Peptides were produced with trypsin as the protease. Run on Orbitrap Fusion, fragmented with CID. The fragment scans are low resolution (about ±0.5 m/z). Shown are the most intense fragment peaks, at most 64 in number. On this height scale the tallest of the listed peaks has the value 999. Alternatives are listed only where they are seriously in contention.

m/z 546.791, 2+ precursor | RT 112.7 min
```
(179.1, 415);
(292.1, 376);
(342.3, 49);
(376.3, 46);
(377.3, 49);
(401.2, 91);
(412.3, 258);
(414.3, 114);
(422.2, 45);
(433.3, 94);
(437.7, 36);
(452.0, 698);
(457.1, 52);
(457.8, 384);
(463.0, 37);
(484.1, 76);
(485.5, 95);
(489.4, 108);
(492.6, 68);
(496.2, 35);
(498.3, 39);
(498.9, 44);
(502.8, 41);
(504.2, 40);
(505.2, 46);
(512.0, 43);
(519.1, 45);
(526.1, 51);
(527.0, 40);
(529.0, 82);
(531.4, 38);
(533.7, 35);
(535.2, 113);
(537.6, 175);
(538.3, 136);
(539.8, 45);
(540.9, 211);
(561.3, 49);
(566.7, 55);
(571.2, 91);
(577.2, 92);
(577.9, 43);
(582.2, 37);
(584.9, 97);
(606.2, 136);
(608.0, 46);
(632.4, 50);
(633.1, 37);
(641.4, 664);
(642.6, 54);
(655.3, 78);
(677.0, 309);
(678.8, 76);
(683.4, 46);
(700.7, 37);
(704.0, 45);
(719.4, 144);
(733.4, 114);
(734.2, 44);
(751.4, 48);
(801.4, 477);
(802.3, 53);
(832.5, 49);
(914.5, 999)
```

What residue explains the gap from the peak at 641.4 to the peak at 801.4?
With a residue mass of 160.0, cysteine (C) with carbamidomethylation matches the gap of 160.0.

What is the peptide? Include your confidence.
[TMT6plex]-ALAGVC[Carbamidomethyl]IC[Carbamidomethyl]
Match probability: 0.95

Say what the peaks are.
179.1 is y1+ | 292.1 is y2+ | 414.3 is b2+ | 452.0 is y3+ | 485.5 is b3+ | 537.6 is prec-H2O++ | 641.4 is b5+ | 801.4 is b6+ | 802.3 is b6+ 13C | 914.5 is b7+

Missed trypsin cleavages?
Missed cleavages: none.

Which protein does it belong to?
BRCT domain-containing protein (PAPYR_8442, A0ABQ8UEP4), residues 154 to 161.